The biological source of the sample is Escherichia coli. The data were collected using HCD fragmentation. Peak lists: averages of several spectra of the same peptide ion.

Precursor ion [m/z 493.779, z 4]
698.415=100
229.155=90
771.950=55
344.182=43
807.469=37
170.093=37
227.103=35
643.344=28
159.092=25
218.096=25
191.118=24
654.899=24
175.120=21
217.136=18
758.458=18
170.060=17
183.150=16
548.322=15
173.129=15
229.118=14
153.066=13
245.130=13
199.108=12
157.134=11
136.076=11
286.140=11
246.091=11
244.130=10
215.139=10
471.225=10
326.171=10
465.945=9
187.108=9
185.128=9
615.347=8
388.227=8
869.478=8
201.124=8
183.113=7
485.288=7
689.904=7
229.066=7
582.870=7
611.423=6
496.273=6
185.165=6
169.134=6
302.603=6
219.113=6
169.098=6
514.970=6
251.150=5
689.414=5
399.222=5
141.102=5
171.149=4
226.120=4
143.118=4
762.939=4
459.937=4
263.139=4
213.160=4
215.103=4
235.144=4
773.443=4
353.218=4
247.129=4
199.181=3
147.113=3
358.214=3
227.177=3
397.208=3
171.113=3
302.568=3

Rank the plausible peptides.
* NMIAFSGSHFRLPLLLR 0.99

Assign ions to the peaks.
175.120 y1
218.096 a2
229.066 b2-NH3
246.091 b2
465.945 y12³⁺
514.970 y13³⁺
582.870 y9²⁺
611.423 y5
654.899 y11²⁺
689.414 y12-H2O²⁺
689.904 y12-NH3²⁺
698.415 y12²⁺
762.939 y13-H2O²⁺
771.950 y13²⁺
807.469 y14²⁺

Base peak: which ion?
That's y12²⁺ at m/z 698.415, in other words the last 12 residues (SGSHFRLPLLLR), charge 2+.

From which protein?
Phosphoglycerol transferase I (mdoB, P39401), residues 501 to 517.

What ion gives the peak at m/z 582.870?
That's y9²⁺ at m/z 582.870, in other words the last 9 residues (HFRLPLLLR), charge 2+.